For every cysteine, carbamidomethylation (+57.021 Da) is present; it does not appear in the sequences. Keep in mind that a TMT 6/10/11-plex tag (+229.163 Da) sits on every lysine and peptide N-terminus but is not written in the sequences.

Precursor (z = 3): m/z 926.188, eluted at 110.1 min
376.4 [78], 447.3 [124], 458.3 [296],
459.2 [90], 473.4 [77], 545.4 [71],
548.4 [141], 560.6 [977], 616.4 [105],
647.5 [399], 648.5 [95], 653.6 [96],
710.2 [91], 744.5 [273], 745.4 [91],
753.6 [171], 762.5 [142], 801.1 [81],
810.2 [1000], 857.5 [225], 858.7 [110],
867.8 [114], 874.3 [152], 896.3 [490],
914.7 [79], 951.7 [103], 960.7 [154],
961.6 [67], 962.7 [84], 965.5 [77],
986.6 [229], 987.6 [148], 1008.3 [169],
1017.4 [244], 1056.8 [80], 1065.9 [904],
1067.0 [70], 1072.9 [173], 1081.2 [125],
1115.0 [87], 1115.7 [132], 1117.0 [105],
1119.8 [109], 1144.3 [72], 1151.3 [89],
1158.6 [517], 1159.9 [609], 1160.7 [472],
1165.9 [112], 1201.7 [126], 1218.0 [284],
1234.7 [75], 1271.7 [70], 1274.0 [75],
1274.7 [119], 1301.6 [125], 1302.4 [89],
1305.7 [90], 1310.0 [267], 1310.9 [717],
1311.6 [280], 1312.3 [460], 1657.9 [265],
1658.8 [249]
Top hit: LDSAQLEGDLSLADKDVTAK (high)
Mods: only the fixed ones; Molecular formula: C112[13C]12H209N26[15N]3O41; Calculated mass: 2775.5474 Da; Explained intensity: 70%; Bonds covered: 19 of 19; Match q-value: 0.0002; Neutral mass: 2775.542 Da; Order not shown by the fragments: none
Explained peaks:
y1	376.4
y2	447.3
y3	548.4
y4	647.5
y5	762.5
y6	1119.8
y6++	560.6
y7	1234.7
y8	1305.7
y8++	653.6
y9++	710.2
y10++	753.6
y11++	810.2
y12++	867.8
y13++	896.3
y14++	960.7
y15++	1017.4
y16++	1081.2
y18++	1159.9
y19++	1218.0
b2	458.3
b3	545.4
b4	616.4
b6	857.5
b7	986.6
b9	1158.6
b10	1271.7
b14	1657.9
b16++	1065.9
b17++	1115.0
b18++	1165.9
y11-H2O++	801.1
y14-H2O++	951.7
y18-H2O++	1151.3
b16-H2O++	1056.8
b15++ or y15-H2O++	1008.3
b2 M+1	459.2
y4 M+1	648.5
b6 M+1	858.7
b7 M+1	987.6
b14 M+1	1658.8

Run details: Origin (species): Homo sapiens. Sample details: fraction: 2. Protease: trypsin. Instrument = Orbitrap Fusion Lumos; fragmentation = CID. Fragment masses are of low resolution, good to about 0.5 m/z.